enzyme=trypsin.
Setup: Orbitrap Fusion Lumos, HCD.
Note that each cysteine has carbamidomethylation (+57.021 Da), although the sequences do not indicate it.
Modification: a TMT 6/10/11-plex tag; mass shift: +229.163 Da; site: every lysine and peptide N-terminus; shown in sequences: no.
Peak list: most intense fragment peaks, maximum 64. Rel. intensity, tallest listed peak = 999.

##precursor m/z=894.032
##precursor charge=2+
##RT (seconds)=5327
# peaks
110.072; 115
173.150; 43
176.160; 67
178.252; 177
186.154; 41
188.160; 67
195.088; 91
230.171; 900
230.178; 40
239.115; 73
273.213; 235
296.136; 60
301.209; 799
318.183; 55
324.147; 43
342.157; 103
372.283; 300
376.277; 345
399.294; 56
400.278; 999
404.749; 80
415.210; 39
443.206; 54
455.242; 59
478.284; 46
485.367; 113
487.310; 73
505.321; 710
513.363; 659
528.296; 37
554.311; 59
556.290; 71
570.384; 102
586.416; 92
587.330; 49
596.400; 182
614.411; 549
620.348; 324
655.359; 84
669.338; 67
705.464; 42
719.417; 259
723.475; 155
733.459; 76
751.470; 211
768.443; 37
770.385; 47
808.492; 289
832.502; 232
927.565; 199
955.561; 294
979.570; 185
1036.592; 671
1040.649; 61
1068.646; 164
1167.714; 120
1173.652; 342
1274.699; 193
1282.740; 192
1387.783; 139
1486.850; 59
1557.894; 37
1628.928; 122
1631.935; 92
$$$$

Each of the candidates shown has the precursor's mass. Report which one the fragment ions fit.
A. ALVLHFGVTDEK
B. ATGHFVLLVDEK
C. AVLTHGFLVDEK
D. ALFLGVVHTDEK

Answer: C
Count of matched b and y ions: 9 for A, 12 for B, 24 for C and 7 for D.

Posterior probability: 99%
Fragment annotation: 400.278 -> b2, 230.171 -> whole tag, 301.209 -> b1, 505.321 -> y2, 1036.592 -> y7, 513.363 -> b3, 614.411 -> b4, 376.277 -> y1, 1173.652 -> y8, 620.348 -> y3, 372.283 -> a2, 955.561 -> b7, 808.492 -> b6, 719.417 -> y4, 273.213 -> a1, 832.502 -> y5, 751.470 -> b5, 927.565 -> a7, 1274.699 -> y9, 1282.740 -> b10, 979.570 -> y6, 596.400 -> b4-H2O, 1068.646 -> b8, 723.475 -> a5, 1387.783 -> y10, 1167.714 -> b9, 110.072 -> immonium H, 485.367 -> a3, 342.157 -> internal HGF, 586.416 -> a4, 195.088 -> internal HG, 404.749 -> b6(2+), 733.459 -> b5-H2O, 239.115 -> internal TH, 487.310 -> y2-H2O, 1040.649 -> a8, 296.136 -> internal THG, 455.242 -> internal HGFL, 1486.850 -> y11, 318.183 -> internal GFL, 443.206 -> internal THGF, 587.330 -> y8(2+), 478.284 -> b7(2+)